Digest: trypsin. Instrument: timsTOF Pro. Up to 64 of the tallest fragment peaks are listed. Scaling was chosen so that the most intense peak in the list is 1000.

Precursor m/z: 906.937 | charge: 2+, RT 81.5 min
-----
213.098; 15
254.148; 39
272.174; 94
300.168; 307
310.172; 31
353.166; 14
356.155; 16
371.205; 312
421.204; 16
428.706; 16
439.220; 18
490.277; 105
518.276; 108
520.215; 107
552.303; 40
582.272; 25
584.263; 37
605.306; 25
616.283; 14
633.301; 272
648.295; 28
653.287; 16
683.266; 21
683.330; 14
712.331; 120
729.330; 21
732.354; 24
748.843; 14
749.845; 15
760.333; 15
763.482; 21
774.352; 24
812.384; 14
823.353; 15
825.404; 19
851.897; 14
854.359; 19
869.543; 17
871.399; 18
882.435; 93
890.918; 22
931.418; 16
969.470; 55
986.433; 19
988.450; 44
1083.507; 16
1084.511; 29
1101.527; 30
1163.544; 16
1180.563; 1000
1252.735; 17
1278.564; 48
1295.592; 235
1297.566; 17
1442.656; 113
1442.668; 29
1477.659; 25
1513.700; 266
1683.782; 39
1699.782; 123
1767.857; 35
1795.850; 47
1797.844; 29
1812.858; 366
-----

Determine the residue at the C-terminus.
Lysine, symbol K.

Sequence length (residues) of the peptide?
Residue count: 15.

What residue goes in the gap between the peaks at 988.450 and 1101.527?
Measured gap 113.077 versus residue mass 113.084: a match to leucine or isoleucine (L/I).

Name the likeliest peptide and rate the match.
IWAFDPNSGLC[Carbamidomethyl]LEYK, probability 0.99

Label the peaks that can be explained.
mz,ion
1180.563,y10
1812.858,parent
371.205,b3
300.168,b2
633.301,b5
1513.700,y13
1295.592,y11
1699.782,y14
712.331,y5
518.276,b4
520.215,int WAFD
490.277,a4
272.174,a2
882.435,y7
969.470,y8
1278.564,y11-NH3
988.450,b9
552.303,y4
310.172,y2
1101.527,b10
1442.668,y12
1084.511,b10-NH3
648.295,y11++
605.306,a5
582.272,y10-NH3++
825.404,y6
439.220,y3
1083.507,y9
356.155,int PNSG
1163.544,y10-NH3
931.418,b8
421.204,y3-H2O
748.843,y13-NH3++

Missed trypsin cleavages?
No, none.

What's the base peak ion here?
The peak at m/z 1180.563 is the ion y10, which here means the last 10 residues (PNSGLCLEYK), charge 1+.